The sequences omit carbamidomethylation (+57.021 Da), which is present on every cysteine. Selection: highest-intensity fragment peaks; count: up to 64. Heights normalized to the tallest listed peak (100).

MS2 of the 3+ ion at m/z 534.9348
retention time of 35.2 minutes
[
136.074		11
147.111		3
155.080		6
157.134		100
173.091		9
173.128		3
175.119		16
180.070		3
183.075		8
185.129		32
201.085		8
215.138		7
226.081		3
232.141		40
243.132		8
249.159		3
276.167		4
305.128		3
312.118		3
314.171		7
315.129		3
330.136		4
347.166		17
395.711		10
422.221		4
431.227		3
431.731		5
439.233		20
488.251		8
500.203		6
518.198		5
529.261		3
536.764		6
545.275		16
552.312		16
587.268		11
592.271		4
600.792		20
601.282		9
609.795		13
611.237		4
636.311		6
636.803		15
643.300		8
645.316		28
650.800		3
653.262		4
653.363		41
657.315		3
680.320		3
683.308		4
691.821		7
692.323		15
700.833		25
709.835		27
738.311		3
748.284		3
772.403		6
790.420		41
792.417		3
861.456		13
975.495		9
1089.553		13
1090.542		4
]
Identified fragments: [(175.12, "y1"), (276.17, "y2"), (439.23, "y3"), (552.31, "y4"), (653.36, "y5"), (790.42, "y6"), (395.71, "y6(2+)"), (861.46, "y7"), (431.23, "y7(2+)"), (975.50, "y8"), (488.25, "y8(2+)"), (1089.55, "y9"), (545.28, "y9(2+)"), (609.80, "y10(2+)"), (645.32, "y11(2+)"), (709.84, "y12(2+)"), (185.13, "b2"), (314.17, "b3"), (772.40, "y6-H2O"), (422.22, "y7-H2O(2+)"), (536.76, "y9-NH3(2+)"), (600.79, "y10-H2O(2+)"), (601.28, "y10-NH3(2+)"), (636.31, "y11-H2O(2+)"), (636.80, "y11-NH3(2+)"), (700.83, "y12-H2O(2+)"), (157.13, "a2"), (529.26, "precursor-NH3(3+)"), (173.09, "int EA-CO"), (183.08, "int EA-H2O"), (201.09, "int EA"), (215.14, "int TI"), (243.13, "int LE"), (315.13, "int AEN"), (136.07, "imm Y")]
Best candidate: ALEAENNAHTIYTR
Probability: 99%
Mods: none
Elemental formula: C68H107N21O24
Cleavages seen: 12 of 13
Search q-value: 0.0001
Protein's organism: Mus musculus
Neutral mass: 1601.783 Da
Residues whose order the peaks leave open: A1-L2

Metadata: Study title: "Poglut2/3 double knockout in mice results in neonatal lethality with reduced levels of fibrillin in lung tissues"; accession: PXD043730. Derived from Mus musculus. Digestion protease: trypsin. Fragment spectra were generated by HCD and measured on Q Exactive.